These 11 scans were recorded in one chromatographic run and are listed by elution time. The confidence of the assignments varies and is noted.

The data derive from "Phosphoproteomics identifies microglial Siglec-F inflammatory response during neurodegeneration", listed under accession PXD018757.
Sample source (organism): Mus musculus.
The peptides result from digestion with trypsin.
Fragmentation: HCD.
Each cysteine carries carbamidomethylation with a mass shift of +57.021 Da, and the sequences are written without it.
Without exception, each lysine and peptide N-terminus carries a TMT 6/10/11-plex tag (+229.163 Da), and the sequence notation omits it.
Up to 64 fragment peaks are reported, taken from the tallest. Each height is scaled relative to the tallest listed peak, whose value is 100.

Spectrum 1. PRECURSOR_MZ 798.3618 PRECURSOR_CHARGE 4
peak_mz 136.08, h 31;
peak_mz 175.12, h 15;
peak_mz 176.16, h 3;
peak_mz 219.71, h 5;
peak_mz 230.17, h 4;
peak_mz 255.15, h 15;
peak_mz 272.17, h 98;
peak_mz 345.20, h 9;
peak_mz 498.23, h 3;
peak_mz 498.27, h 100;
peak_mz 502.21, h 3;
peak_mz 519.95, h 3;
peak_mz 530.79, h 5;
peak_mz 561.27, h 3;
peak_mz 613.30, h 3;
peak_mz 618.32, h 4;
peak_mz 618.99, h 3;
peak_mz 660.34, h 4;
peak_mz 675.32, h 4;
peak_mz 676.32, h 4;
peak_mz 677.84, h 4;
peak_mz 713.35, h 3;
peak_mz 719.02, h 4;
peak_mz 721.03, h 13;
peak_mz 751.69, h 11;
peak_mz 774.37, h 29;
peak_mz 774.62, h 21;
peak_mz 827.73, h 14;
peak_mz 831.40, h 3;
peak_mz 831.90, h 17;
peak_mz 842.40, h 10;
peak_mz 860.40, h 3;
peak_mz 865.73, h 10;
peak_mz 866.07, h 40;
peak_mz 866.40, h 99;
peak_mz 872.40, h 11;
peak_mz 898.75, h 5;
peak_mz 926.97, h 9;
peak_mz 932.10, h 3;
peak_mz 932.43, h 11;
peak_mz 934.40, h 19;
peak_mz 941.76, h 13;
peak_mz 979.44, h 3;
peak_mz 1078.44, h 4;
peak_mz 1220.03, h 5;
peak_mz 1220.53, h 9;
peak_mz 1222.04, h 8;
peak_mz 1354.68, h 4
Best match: DSENSGDSGYPSEKRS(+79.97)DLDDPEPR (prob. 35%); DSENSGDSGY(+79.97)PSEKRSDLDDPEPR (prob. 25%); DSENSGDSGYPS(+79.97)EKRSDLDDPEPR (prob. 25%)
Assignments (top candidate): 175.12 = y1; 272.17 = y2; 498.27 = y4; 613.30 = y5; 345.20 = b1; 561.27 = b3; 675.32 = b4; 934.40 = b7; 1078.44 = b9; 255.15 = y2-17; 136.08 = Imm-Y; 230.17 = intact tag

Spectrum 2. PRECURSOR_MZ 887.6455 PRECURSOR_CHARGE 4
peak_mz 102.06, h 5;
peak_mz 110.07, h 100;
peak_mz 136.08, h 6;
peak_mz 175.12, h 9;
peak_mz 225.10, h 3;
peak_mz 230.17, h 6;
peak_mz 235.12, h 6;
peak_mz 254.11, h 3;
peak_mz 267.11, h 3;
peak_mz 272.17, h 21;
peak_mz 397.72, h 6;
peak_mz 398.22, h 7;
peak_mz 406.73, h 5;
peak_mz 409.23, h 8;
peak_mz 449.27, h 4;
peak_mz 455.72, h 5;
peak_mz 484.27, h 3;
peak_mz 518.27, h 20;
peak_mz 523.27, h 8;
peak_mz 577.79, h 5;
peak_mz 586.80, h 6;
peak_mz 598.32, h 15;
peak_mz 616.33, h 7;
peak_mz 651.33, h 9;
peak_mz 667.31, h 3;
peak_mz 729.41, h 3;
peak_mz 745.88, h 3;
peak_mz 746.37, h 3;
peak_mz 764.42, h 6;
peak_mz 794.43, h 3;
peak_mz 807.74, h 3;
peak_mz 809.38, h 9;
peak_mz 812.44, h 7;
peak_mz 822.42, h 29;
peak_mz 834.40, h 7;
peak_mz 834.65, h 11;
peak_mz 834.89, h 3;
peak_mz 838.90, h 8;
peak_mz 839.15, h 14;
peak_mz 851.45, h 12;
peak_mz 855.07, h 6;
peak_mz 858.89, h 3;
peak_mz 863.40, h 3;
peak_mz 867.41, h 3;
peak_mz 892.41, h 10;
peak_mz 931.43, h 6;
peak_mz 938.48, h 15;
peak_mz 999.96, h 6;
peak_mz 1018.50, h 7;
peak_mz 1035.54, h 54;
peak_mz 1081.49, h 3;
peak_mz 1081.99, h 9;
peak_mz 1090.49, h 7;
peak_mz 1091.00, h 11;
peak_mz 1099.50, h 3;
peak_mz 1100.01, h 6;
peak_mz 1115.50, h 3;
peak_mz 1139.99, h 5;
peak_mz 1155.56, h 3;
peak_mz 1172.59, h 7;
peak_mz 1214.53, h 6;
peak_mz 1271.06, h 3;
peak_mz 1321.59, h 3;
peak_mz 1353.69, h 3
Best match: ANS(+79.97)NLTLT(+79.97)DTEHENTETDHPSSLQNHPR (prob. 40%); ANS(+79.97)NLTLTDT(+79.97)EHENTETDHPSSLQNHPR (prob. 35%); ANSNLT(+79.97)LTDT(+79.97)EHENTETDHPSSLQNHPR (prob. 10%); ANSNLT(+79.97)LT(+79.97)DTEHENTETDHPSSLQNHPR (prob. 10%)
Assignments (top candidate): 175.12 = y1; 272.17 = y2; 409.23 = y3; 523.27 = y4; 651.33 = y5; 764.42 = y6; 851.45 = y7; 938.48 = y8; 1035.54 = y9; 518.27 = y9(2+); 1172.59 = y10; 586.80 = y10(2+); 931.43 = y16(2+); 999.96 = y17(2+); 809.38 = b5; 1018.50 = y9-17; 1155.56 = y10-17; 577.79 = y10-18(2+); 484.27 = b3-98; 598.32 = b4-98; 812.44 = b6-98; 892.41 = b6-18; 235.12 = int. HP; 267.11 = int. EH; 102.06 = Imm-E; 110.07 = Imm-H; 230.17 = intact tag

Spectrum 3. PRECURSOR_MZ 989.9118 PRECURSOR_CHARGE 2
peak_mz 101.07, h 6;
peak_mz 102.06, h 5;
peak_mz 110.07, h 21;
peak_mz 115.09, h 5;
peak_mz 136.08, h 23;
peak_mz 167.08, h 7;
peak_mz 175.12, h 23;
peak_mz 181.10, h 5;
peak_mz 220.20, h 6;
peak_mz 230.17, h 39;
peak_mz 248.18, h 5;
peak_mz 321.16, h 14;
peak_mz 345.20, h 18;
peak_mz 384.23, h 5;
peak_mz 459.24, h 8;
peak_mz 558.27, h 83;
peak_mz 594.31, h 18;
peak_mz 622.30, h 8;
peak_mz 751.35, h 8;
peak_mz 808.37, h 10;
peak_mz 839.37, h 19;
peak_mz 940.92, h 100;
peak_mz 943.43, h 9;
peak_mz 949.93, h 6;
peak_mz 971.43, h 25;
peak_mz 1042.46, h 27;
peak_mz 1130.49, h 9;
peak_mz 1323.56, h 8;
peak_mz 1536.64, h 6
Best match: DNYEGYAPS(+79.97)DGYYR (prob. 99%)
Intensity explained: 87% | Backbone bonds with an ion: 9 of 13
Assignments: 175.12 = y1; 558.27 = y4; 345.20 = b1; 459.24 = b2; 622.30 = b3; 751.35 = b4; 808.37 = b5; 971.43 = b6; 1042.46 = b7; 321.16 = y2-17; 839.37 = y7-98; 1130.49 = y10-98; 1536.64 = y13-98; 1323.56 = b10-98; 594.31 = a3; 943.43 = a6; 940.92 = prec-98(2+); 102.06 = Imm-E; 136.08 = Imm-Y; 230.17 = intact tag

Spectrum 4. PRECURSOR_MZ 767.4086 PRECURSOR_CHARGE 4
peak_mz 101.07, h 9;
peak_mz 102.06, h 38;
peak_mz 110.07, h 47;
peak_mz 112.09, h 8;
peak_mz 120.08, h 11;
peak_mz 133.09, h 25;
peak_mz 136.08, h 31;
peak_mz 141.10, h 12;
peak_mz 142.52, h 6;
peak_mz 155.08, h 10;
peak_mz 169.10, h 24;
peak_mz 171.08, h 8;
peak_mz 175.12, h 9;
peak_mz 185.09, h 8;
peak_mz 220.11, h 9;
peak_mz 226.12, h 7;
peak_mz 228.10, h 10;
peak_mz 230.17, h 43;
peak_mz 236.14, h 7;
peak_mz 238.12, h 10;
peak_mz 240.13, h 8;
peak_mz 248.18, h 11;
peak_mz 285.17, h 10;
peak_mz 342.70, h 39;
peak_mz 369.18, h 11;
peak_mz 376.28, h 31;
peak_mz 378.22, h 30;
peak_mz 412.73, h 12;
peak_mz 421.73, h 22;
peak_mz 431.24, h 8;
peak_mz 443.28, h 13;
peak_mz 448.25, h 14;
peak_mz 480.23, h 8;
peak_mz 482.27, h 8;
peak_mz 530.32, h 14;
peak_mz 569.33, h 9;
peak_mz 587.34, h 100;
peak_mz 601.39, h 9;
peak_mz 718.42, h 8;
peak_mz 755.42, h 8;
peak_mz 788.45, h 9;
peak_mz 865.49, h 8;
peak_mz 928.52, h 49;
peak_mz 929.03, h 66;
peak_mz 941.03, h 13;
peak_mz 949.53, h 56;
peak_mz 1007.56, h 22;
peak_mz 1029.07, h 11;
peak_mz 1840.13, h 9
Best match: AAASGPASASAPAAEILLT(+79.97)PAREERPPR (prob. 85%)
Intensity explained: 36% | Backbone bonds with an ion: 5 of 27
Assignments: 175.12 = y1; 443.28 = b3; 530.32 = b4; 587.34 = b5; 755.42 = b7; 865.49 = y15-98(2+); 949.53 = y17-98(2+); 569.33 = b5-18; 226.12 = int. GPA; 240.13 = int. APA; 369.18 = int. PAAE; 482.27 = int. PAAEI; 102.06 = Imm-E; 112.09 = Imm-R-17; 230.17 = intact tag

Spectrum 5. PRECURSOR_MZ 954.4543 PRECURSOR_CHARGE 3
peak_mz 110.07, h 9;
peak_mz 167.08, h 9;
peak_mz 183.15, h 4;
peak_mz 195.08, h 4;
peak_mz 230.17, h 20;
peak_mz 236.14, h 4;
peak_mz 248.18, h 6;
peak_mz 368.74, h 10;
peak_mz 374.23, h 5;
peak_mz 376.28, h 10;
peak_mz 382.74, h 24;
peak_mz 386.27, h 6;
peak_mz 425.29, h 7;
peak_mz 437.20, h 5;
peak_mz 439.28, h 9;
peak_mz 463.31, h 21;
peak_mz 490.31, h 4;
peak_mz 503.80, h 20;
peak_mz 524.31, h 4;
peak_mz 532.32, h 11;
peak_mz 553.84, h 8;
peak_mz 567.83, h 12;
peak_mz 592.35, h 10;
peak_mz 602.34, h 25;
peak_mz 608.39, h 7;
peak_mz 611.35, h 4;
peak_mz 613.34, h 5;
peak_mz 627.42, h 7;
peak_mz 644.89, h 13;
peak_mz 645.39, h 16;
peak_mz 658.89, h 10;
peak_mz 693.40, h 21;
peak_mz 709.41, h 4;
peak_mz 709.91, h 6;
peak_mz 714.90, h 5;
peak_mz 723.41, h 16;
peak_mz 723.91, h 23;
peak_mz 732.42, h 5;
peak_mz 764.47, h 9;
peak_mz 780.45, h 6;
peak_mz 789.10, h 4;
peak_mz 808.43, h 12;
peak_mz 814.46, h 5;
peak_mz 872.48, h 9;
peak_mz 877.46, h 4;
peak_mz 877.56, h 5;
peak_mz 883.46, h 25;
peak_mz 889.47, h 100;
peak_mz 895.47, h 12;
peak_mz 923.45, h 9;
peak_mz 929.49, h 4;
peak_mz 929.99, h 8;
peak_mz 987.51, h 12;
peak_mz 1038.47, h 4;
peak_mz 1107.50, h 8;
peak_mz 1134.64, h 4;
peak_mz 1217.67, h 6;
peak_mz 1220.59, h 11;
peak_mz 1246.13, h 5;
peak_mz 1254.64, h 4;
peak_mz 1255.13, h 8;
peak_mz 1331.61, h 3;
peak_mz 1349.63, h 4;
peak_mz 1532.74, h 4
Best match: RQLHIEGAS(+79.97)LELS(+79.97)DDDTESK (prob. 99%)
Intensity explained: 47% | Backbone bonds with an ion: 13 of 19
Assignments: 376.28 = y1; 463.31 = y2; 592.35 = y3; 693.40 = y4; 808.43 = y5; 923.45 = y6; 386.27 = b1; 627.42 = b3; 764.47 = b4; 382.74 = b4(2+); 877.56 = b5; 439.28 = b5(2+); 503.80 = b6(2+); 532.32 = b7(2+); 567.83 = b8(2+); 1107.50 = y8-98; 1220.59 = y9-98; 1349.63 = y10-98; 374.23 = b4-17(2+); 602.34 = b9-98(2+); 658.89 = b10-98(2+); 723.41 = b11-98(2+); 110.07 = Imm-H; 230.17 = intact tag; 723.91 = b11-98(2+) iso1

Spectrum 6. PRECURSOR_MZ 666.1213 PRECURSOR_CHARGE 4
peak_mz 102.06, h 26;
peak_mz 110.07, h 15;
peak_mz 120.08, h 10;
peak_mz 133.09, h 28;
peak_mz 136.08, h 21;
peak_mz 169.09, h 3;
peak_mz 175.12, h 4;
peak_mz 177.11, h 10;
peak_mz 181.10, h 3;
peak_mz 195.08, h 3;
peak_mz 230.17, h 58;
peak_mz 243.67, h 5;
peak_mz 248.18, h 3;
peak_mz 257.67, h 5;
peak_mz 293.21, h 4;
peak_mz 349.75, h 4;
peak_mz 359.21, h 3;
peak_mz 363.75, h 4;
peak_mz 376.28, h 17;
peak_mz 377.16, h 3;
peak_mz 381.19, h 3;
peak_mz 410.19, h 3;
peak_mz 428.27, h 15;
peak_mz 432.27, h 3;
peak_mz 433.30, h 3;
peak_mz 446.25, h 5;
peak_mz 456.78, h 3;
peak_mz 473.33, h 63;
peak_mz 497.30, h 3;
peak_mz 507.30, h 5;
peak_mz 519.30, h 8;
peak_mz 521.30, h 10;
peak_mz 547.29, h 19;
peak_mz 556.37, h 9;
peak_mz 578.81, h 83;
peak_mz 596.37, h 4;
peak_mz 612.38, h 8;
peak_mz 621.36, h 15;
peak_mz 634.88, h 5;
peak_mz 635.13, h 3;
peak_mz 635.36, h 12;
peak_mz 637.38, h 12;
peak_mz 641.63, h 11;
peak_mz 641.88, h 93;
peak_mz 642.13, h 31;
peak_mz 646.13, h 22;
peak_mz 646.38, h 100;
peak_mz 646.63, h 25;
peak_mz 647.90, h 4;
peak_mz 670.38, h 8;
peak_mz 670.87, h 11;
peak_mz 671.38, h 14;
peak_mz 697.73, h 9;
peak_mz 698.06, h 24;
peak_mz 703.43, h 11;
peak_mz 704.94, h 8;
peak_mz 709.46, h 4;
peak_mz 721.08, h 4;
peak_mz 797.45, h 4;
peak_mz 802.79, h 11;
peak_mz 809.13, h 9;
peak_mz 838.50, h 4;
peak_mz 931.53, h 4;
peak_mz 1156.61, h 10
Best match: RQVLEGEDIAYKFT(+79.97)PK (prob. 99%)
Intensity explained: 44% | Backbone bonds with an ion: 10 of 15
Assignments: 376.28 = y1; 473.33 = y2; 257.67 = b2(2+); 363.75 = b4(2+); 428.27 = b5(2+); 456.78 = b6(2+); 521.30 = b7(2+); 1156.61 = b8; 578.81 = b8(2+); 635.36 = b9(2+); 670.87 = b10(2+); 556.37 = y3-98; 703.43 = y4-98; 612.38 = y6-98(2+); 647.90 = y7-98(2+); 497.30 = b2-17; 596.37 = b3-17; 709.46 = b4-17; 838.50 = b5-17; 641.63 = prec-98(4+); 102.06 = Imm-E; 120.08 = Imm-F; 136.08 = Imm-Y; 230.17 = intact tag; 671.38 = b10(2+) iso1

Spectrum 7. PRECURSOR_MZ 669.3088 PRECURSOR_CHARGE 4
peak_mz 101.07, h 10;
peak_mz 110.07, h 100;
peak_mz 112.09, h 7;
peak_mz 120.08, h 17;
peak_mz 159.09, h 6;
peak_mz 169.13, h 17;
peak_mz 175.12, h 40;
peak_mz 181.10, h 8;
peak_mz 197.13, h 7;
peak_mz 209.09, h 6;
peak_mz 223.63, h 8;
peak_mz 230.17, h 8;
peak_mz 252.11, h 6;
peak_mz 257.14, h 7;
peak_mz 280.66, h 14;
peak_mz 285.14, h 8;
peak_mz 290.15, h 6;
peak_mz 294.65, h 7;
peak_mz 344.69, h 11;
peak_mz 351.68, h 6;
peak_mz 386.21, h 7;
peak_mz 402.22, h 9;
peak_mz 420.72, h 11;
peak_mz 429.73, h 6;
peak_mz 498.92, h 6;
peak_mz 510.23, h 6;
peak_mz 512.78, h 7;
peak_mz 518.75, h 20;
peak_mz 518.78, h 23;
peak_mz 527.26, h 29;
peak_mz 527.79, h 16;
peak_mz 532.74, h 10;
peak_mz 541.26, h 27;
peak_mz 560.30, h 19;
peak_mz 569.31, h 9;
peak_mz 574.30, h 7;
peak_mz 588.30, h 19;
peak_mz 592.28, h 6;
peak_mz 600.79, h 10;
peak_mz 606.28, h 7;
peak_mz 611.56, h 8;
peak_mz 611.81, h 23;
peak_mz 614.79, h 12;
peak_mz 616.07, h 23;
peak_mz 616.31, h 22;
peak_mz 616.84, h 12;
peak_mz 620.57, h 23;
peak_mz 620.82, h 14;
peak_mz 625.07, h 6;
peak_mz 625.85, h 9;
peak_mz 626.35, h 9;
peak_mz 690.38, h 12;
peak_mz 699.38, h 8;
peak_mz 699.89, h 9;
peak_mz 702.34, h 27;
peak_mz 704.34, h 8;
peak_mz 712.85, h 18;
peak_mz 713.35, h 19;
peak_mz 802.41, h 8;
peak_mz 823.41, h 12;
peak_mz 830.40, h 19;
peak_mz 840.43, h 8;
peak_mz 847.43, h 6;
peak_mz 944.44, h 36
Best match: DGWNQNHFIT(+79.97)PVST(+79.97)LERDR (prob. 85%); DGWNQNHFIT(+79.97)PVS(+79.97)TLERDR (prob. 15%)
Intensity explained: 57% | Backbone bonds with an ion: 11 of 18
Assignments (top candidate): 175.12 = y1; 290.15 = y2; 223.63 = y3(2+); 344.69 = y5(2+); 402.22 = b2; 588.30 = b3; 702.34 = b4; 830.40 = b5; 944.44 = b6; 541.26 = b7(2+); 614.79 = b8(2+); 386.21 = y6-98(2+); 429.73 = y7-98(2+); 527.79 = y9-98(2+); 532.74 = b7-17(2+); 606.28 = b8-17(2+); 712.85 = b10-98(2+); 560.30 = a3; 802.41 = a5; 169.13 = int. PV-28; 197.13 = int. PV; 252.11 = int. NH; 257.14 = int. HF-28; 285.14 = int. HF; 101.07 = Imm-Q; 110.07 = Imm-H; 112.09 = Imm-R-17; 120.08 = Imm-F; 159.09 = Imm-W; 230.17 = intact tag; 713.35 = b10-98(2+) iso1

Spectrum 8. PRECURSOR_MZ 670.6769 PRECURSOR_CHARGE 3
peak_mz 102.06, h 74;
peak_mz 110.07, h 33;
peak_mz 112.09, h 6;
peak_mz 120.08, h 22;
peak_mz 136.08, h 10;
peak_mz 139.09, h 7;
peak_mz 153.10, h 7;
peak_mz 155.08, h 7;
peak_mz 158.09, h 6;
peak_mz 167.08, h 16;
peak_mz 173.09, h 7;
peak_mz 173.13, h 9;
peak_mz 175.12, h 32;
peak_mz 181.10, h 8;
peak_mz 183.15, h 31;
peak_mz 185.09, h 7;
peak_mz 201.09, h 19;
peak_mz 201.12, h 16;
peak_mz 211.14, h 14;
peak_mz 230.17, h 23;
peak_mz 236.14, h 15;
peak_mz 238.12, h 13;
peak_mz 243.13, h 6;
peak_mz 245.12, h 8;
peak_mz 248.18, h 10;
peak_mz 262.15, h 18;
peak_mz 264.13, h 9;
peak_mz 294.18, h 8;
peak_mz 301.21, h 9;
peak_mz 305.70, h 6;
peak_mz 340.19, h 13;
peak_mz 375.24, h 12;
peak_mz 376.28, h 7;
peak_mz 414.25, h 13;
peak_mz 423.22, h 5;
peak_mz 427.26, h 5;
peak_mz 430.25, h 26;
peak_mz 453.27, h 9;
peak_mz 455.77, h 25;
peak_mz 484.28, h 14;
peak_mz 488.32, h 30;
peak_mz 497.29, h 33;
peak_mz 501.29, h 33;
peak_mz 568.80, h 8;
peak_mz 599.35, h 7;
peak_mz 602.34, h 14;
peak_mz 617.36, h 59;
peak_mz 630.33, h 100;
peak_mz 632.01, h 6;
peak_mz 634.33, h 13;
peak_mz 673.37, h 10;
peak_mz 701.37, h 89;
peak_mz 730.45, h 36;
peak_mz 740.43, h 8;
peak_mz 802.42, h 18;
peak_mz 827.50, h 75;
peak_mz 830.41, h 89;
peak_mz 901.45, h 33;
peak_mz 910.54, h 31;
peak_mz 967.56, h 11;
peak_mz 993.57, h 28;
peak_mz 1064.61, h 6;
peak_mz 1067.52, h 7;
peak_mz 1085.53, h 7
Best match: AEAEAEATT(+79.97)PIELISR (prob. 98%)
Intensity explained: 76% | Backbone bonds with an ion: 14 of 15
Assignments: 175.12 = y1; 262.15 = y2; 375.24 = y3; 488.32 = y4; 617.36 = y5; 730.45 = y6; 827.50 = y7; 414.25 = y7(2+); 301.21 = b1; 430.25 = b2; 501.29 = b3; 630.33 = b4; 701.37 = b5; 830.41 = b6; 901.45 = b7; 158.09 = y1-17; 245.12 = y2-17; 599.35 = y5-18; 910.54 = y8-98; 455.77 = y8-98(2+); 1085.53 = b9-98; 602.34 = a4; 673.37 = a5; 802.42 = a6; 155.08 = int. AT-18; 173.09 = int. AT; 173.13 = int. IS-28; 183.15 = int. PI-28; 201.09 = int. EA; 201.12 = int. IS; 211.14 = int. PI; 243.13 = int. IE; 340.19 = int. PIE; 453.27 = int. PIEL; 102.06 = Imm-E; 112.09 = Imm-R-17; 230.17 = intact tag

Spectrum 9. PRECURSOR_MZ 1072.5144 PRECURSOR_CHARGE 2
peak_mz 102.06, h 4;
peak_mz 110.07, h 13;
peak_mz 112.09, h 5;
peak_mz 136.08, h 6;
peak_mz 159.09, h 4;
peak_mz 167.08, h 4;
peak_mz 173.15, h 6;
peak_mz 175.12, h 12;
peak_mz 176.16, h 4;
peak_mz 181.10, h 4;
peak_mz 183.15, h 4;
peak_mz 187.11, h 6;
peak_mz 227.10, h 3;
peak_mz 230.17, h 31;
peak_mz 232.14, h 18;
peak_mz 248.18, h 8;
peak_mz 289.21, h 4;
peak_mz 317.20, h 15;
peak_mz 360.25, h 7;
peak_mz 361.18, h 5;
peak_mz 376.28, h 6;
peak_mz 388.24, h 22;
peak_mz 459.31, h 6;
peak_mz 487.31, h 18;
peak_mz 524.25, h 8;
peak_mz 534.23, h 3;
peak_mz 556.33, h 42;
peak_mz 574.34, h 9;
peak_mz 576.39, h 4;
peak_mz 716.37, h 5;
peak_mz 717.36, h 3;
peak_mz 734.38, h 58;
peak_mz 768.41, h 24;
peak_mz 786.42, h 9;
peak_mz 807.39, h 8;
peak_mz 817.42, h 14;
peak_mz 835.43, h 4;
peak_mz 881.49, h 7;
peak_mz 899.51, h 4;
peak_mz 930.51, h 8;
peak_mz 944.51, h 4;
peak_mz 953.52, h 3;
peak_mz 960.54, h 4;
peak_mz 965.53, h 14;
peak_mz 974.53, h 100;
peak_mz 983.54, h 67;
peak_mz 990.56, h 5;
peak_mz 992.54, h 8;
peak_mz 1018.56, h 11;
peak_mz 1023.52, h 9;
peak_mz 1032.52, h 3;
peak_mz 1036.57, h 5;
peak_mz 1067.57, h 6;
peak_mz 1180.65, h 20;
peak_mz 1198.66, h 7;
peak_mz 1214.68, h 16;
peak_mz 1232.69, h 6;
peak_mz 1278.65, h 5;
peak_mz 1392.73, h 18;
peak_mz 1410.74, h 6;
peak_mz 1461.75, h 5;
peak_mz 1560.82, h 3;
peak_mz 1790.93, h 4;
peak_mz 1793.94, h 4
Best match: SAVS(+79.97)PDLHIT(+79.97)PIYEGR (prob. 99%)
Intensity explained: 53% | Backbone bonds with an ion: 8 of 15
Assignments: 175.12 = y1; 232.14 = y2; 361.18 = y3; 524.25 = y4; 734.38 = y6; 317.20 = b1; 388.24 = b2; 487.31 = b3; 716.37 = y6-18; 717.36 = y6-17; 817.42 = y7-98; 930.51 = y8-98; 1067.57 = y9-98; 1180.65 = y10-98; 1392.73 = y12-98; 556.33 = b4-98; 768.41 = b6-98; 881.49 = b7-98; 1018.56 = b8-98; 289.21 = a1; 360.25 = a2; 459.31 = a3; 1023.52 = prec-98(2+); 102.06 = Imm-E; 110.07 = Imm-H; 112.09 = Imm-R-17; 136.08 = Imm-Y; 230.17 = intact tag

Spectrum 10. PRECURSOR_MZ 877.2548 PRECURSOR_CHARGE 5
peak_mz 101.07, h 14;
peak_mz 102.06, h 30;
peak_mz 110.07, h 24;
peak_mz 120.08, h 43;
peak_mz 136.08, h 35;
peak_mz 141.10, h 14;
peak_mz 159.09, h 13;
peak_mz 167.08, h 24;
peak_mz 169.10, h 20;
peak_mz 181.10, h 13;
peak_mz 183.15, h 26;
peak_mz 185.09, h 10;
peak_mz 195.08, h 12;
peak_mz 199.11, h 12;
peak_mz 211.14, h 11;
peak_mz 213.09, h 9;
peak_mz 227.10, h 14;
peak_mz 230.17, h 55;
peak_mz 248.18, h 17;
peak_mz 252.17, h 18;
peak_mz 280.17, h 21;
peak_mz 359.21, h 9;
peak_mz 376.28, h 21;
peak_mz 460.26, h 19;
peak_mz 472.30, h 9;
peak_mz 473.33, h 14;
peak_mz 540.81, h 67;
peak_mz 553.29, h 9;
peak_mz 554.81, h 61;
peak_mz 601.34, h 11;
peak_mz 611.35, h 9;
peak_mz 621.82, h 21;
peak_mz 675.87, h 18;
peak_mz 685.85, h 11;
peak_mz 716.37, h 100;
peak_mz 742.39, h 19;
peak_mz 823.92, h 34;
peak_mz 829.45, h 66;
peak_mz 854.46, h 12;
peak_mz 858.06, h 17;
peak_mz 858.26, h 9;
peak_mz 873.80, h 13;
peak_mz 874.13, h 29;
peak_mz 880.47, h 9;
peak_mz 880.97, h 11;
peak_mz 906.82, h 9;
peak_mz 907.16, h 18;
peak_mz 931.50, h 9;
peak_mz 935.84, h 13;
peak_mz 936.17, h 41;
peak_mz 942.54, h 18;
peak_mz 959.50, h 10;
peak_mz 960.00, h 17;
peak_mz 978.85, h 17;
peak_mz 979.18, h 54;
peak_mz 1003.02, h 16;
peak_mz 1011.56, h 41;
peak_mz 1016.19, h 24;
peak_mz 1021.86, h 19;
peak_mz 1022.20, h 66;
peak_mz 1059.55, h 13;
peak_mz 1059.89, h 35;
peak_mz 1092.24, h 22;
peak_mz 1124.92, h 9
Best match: ELEDLLS(+79.97)PLEESVKEQSGTIYLQHADEEREK (prob. 99%)
Intensity explained: 63% | Backbone bonds with an ion: 22 of 30
Assignments: 376.28 = y1; 460.26 = y5(2+); 553.29 = y7(2+); 621.82 = y8(2+); 685.85 = y9(2+); 742.39 = y10(2+); 823.92 = y11(2+); 880.47 = y12(2+); 959.50 = y14(2+); 1003.02 = y15(2+); 873.80 = y18(3+); 906.82 = y19(3+); 935.84 = y20(3+); 978.85 = y21(3+); 1021.86 = y22(3+); 1059.55 = y23(3+); 359.21 = b1; 472.30 = b2; 601.34 = b3; 716.37 = b4; 829.45 = b5; 942.54 = b6; 1011.56 = b7-98; 101.07 = Imm-Q; 102.06 = Imm-E; 110.07 = Imm-H; 136.08 = Imm-Y; 230.17 = intact tag; 874.13 = y18(3+) iso1; 880.97 = y12(2+) iso1; 907.16 = y19(3+) iso1; 936.17 = y20(3+) iso1; 960.00 = y14(2+) iso1; 979.18 = y21(3+) iso1; 1022.20 = y22(3+) iso1; 1059.89 = y23(3+) iso1

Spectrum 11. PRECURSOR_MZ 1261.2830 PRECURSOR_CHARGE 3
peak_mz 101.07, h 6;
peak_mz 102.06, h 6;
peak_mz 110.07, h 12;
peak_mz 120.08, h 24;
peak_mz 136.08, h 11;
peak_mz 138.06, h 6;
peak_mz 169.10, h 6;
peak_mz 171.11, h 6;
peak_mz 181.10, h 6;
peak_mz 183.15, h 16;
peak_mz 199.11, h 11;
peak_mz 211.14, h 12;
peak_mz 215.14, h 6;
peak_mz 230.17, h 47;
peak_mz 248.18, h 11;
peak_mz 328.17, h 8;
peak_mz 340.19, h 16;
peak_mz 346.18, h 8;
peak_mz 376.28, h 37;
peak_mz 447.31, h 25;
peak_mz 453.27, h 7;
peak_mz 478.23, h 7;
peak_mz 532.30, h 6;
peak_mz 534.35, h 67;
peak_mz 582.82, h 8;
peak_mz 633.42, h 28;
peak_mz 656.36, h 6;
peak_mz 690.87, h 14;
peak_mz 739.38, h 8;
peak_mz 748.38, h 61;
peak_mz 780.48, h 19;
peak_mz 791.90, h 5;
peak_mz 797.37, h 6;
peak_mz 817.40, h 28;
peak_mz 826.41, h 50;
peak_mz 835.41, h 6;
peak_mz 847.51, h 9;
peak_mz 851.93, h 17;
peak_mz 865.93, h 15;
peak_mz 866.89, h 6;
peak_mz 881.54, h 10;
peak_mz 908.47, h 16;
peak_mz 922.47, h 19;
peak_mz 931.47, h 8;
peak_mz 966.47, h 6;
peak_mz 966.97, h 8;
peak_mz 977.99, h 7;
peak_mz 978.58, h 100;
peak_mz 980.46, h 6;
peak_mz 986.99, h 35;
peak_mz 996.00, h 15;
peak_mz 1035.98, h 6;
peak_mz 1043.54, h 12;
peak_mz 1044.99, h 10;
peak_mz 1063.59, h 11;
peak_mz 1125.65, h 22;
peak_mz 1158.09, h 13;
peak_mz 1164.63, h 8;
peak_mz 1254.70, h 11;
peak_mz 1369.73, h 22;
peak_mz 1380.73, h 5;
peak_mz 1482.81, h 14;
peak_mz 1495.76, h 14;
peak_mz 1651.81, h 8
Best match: MKESETFS(+79.97)DSS(+79.97)PIEIIDEFPTFVSAK (prob. 98%)
Intensity explained: 66% | Backbone bonds with an ion: 16 of 25
Assignments: 376.28 = y1; 447.31 = y2; 534.35 = y3; 633.42 = y4; 780.48 = y5; 881.54 = y6; 978.58 = y7; 1125.65 = y8; 1254.70 = y9; 1369.73 = y10; 1482.81 = y11; 847.51 = b3; 1063.59 = b5; 532.30 = b5(2+); 1164.63 = b6; 582.82 = b6(2+); 656.36 = b7(2+); 797.37 = b9(2+); 1380.73 = b8-98; 690.87 = b8-98(2+); 1495.76 = b9-98; 748.38 = b9-98(2+); 791.90 = b10-98(2+); 980.46 = b13-98(2+); 1044.99 = b14-98(2+); 171.11 = int. PT-28; 181.10 = int. PT-18; 183.15 = int. PI-28; 199.11 = int. PT; 211.14 = int. PI; 328.17 = int. FPT-18; 340.19 = int. PIE; 346.18 = int. FPT; 453.27 = int. PIEI; 102.06 = Imm-E; 120.08 = Imm-F; 230.17 = intact tag